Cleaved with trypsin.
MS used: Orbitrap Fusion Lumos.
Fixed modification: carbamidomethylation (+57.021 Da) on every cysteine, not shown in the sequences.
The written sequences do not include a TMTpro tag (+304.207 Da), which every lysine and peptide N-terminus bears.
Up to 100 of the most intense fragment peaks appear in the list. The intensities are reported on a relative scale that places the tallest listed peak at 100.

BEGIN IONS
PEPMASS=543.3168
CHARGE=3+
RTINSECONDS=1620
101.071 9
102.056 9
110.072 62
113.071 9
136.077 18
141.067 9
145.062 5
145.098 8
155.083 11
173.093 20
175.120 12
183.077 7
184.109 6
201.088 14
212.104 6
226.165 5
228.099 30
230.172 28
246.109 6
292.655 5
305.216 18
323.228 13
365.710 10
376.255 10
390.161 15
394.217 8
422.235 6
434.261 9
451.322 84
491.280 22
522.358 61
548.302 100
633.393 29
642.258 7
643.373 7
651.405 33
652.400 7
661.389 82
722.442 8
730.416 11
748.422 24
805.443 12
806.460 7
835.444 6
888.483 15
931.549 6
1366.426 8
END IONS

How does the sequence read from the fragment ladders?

A precursor at m/z 543.3168 with charge 3+ means a neutral mass of 1626.929 Da.

y ladder as read from the C-terminus, with water plus a proton (19.018) as the base:
y1 451.322: +432.304 = K(+304.21)
y2 522.358: +71.036 = A
y3 651.405: +129.047 = E
y4 722.442: +71.037 = A
From the final y ion to the whole peptide (MH+): 905.49 = unidentified residues

The b ladder begins at 1.007 (a proton) and is read from the N-terminus:
b1 376.255: +375.248 = A with the terminal +304.21
b2 491.280: +115.025 = D
b3 548.302: +57.022 = G
b4 661.389: +113.087 = L/I
b5 748.422: +87.033 = S
b6 805.443: +57.021 = G

From b 805.443, y 722.442 and the neutral mass: 101.06 = T

Answer: the peptide is ADGLSGTAEAK, with calculated mass 1626.907 Da. The mass differences alone cannot distinguish L from I.

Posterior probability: 0.90
Fragment assignments:
548.302	b3
451.322	y1
661.389	b4
522.358	y2
651.405	y3
228.099	int. SGT-18
633.393	y3-18
748.422	b5
491.280	b2
173.093	int. TA
305.216	intact tag
888.483	b7-18
201.088	int. AE
805.443	b6
155.083	int. TA-18
730.416	b5-18
376.255	b1
102.056	imm(E)
722.442	y4
145.098	int. TA-28
806.460	y5-17
643.373	b4-18
183.077	int. AE-18
246.109	int. SGT
226.165	y1^2
145.062	int. SG